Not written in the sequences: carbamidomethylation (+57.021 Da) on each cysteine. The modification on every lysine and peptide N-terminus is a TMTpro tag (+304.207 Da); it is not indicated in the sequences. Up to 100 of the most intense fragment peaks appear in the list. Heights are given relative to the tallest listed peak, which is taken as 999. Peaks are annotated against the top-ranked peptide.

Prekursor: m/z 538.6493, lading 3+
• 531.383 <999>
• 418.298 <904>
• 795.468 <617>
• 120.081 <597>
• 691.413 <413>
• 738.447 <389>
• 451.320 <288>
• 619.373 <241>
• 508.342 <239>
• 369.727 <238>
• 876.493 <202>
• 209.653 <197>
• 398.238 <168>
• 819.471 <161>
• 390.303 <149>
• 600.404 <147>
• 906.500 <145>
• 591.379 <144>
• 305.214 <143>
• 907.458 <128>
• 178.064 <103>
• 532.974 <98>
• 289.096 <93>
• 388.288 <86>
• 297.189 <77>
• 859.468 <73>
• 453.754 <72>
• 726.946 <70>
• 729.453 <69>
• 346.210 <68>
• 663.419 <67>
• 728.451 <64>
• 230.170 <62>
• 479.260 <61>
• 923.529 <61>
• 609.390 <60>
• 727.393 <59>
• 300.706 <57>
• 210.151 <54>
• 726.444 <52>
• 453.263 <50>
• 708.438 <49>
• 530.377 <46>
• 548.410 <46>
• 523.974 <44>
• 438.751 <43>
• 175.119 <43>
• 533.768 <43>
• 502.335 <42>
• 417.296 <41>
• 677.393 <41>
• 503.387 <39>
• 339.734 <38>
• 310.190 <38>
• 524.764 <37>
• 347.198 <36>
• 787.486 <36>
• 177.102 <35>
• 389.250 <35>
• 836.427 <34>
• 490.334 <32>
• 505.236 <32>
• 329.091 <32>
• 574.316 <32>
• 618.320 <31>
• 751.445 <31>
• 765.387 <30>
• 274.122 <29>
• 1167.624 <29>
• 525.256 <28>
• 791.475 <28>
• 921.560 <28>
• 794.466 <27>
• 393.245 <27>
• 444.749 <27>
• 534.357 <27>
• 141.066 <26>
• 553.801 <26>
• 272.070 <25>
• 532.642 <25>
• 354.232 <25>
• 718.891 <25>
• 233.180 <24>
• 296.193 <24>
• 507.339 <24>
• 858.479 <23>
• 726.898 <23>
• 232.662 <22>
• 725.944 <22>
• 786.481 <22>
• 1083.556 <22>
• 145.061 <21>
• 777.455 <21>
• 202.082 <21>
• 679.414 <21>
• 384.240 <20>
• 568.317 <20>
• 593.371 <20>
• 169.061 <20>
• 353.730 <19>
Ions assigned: 451.320 = y1 +K, 508.342 = y2 +G, 591.379 = y3 +T[Dehydrated], 296.193 = y3 2+, 738.447 = y4 +F, 369.727 = y4 2+, 795.468 = y5 +G, 398.238 = y5 2+, 923.529 = y6 +Q, 1083.556 = y7 +C, 418.298 = b1 +I, 531.383 = b2 +I, 691.413 = b3 +C, 819.471 = b4 +Q, 876.493 = b5 +G, 490.334 = y2-H2O, 777.455 = y5-H2O, 906.500 = y6-NH3, 453.263 = y6-H2O 2+, 453.754 = y6-NH3 2+, 533.768 = y7-NH3 2+, 858.479 = b5-H2O, 859.468 = b5-NH3, 390.303 = a1, 503.387 = a2, 663.419 = a3, 791.475 = a4, 532.642 = precursor-H2O 3+, 532.974 = precursor-NH3 3+, 141.066 = internal-T[Dehydrated]G, 274.122 = internal-IC, 289.096 = internal-CQ, 120.081 = F immonium, 305.214 = whole tag
Call: IICQGFT[Dehydrated]GK (90%)
Elemental formula: C61[13C]14H122N14[15N]4O18S
Theoretical neutral mass: 1612.9256 Da
Mass error: +0.3 ppm
Share of listed intensity explained: 68%
Bond coverage: 8 of 8
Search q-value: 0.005
From protein: Succinate--CoA ligase [ADP/GDP-forming] subunit alpha, mitochondrial (Suclg1, Q9WUM5)
Location: 58-66
Taxon: Mus musculus
Precursor neutral mass: 1612.926 Da
Order not fixed by the main ion series: none

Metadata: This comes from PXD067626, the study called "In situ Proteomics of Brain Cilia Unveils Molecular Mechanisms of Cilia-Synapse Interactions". Biological source: Mus musculus. Sample details: extract: streptavidin-enriched biotinylated proteins; fraction: fraction 10. The enzyme used for digestion was trypsin. Method used for fragmentation: HCD.